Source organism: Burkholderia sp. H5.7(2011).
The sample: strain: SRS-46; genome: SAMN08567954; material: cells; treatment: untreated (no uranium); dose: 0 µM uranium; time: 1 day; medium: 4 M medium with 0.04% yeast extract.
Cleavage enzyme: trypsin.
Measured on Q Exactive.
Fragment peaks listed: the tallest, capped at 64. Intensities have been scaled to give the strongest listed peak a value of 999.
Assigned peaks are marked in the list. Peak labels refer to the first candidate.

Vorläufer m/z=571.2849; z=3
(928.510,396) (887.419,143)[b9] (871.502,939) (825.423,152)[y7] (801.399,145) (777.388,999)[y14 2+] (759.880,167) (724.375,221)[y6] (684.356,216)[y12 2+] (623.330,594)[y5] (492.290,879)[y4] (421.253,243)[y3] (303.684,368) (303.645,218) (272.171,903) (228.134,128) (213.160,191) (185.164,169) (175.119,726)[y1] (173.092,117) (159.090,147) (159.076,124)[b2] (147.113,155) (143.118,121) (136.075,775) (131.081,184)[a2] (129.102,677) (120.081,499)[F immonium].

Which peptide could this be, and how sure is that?
GTGEGREISTTMAFVR 0.99

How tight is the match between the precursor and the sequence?
m/z calculated: 571.2859. Resulting error: -1.8 ppm.

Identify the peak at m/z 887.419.
m/z 887.419 is assigned as b9, that is, the first 9 residues (GTGEGREIS), charge 1+.